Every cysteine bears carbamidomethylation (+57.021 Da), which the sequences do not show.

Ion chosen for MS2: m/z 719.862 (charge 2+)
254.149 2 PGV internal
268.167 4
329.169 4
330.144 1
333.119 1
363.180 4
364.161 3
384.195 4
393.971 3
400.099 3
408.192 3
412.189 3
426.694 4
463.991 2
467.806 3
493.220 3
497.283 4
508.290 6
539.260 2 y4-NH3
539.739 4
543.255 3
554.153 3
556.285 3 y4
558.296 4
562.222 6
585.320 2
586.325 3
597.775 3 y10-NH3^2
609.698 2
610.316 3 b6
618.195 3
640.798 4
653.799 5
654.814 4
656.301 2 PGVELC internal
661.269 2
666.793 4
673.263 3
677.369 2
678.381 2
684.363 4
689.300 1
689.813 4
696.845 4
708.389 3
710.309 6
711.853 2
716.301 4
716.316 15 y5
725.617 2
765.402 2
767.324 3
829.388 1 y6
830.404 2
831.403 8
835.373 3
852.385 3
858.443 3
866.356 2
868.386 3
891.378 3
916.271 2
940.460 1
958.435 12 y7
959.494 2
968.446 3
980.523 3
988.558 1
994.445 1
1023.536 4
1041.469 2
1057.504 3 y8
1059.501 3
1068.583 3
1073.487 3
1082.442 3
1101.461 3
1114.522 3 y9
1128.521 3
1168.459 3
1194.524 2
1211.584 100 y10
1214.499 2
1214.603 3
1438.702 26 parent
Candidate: NLPGVELCH(+15.99)VER
How sure: 0.70
Other candidates: none close
Neutral mass: 1437.709 Da

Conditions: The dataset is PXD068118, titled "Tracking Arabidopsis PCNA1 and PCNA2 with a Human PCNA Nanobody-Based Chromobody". Source organism: Arabidopsis thaliana. Experimental condition: material: flower buds; genotype: pPCNA1-PCNA1-TagRFP expressing; treatment: pull-down with RFP-Trap; extract: formaldehyde cross-linked RFP-Trap immunoprecipitate. The digesting enzyme was trypsin. The peptides were measured on timsTOF Pro 2.